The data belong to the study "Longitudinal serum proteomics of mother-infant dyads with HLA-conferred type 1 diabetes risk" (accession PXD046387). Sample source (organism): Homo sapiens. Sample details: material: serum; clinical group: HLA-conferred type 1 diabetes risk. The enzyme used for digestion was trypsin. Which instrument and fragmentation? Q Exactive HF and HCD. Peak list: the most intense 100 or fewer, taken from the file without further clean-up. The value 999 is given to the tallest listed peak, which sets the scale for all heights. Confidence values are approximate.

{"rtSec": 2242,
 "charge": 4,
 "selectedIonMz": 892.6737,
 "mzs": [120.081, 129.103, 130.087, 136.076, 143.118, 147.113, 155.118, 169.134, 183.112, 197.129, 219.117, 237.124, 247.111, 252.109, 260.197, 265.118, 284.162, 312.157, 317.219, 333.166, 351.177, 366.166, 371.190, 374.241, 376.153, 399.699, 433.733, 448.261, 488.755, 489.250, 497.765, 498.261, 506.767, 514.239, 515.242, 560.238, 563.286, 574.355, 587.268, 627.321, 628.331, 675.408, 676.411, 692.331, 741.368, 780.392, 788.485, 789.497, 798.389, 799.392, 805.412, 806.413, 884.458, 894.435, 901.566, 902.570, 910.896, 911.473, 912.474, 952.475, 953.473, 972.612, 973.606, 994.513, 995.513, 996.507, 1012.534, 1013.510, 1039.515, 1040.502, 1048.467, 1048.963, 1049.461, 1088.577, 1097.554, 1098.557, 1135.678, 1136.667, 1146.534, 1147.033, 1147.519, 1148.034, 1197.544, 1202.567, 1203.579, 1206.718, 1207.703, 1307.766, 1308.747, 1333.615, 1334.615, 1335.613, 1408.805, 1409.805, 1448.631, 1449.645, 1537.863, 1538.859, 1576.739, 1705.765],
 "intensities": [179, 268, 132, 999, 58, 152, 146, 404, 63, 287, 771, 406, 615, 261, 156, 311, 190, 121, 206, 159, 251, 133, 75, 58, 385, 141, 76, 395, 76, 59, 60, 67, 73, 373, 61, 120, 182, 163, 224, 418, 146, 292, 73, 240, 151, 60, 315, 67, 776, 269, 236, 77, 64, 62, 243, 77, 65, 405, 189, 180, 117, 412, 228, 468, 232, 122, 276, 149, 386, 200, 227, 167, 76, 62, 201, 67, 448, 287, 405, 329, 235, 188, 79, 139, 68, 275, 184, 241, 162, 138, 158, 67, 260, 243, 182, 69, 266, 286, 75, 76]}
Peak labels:
mz,ion
136.076,immonium Y
798.389,b7
994.513,b9-H2O
627.321,b5
237.124,internal TY-CO
911.473,b8
1146.534,y20^2
169.134,internal PV-CO
448.261,y4
1039.515,y9
514.239,b4
1147.033,y20^2 13C
265.118,internal TY
197.129,internal PV
1012.534,b9
799.392,b7 13C
129.103,y1-H2O
252.109,b2
351.177,b3
692.331,y6
805.412,y7
995.513,b9-H2O 13C
1048.467,y18^2
587.268,internal PVSSTN(deam)
317.219,y3
284.162,internal PVS
912.474,b8 13C
1448.631,y12
563.286,y5
952.475,y8
120.081,immonium F
1048.963,y18^2 13C
333.166,b3-H2O
1334.615,y11 13C
260.197,y2
147.113,y1
741.368,b6
628.331,b5 13C
399.699,b7^2
1202.567,y10
1333.615,y11
366.166,internal TYT
130.087,y1-NH3
953.473,y8 13C
806.413,y7 13C
1705.765,y14
1049.461,y18^2 13C2
1576.739,y13
371.190,b6^2
506.767,b9^2
1449.645,y12 13C
1203.579,y10 13C
498.261,b9-NH3^2
1335.613,y11 13C2
910.896,y15^2
894.435,b8-NH3
515.242,b4 13C
497.765,b9-H2O^2
780.392,b14^2
Interpretation: HNVYINGITYTPVSSTN(deam)EKDMYSFLEDMGLK
Est. probability: 0.95
Elemental formula: C158H239N37O53S2 | Calculated mass: 3566.6585 Da | Precursor error: +2.0 ppm | Matched intensity: 61% | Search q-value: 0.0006 | Source protein: Alpha-2-macroglobulin (A2M, P01023) | Position in protein: 646-676 | Residues the ladder does not order: H1-N2, Y10-T11, P12-V13, S15-T16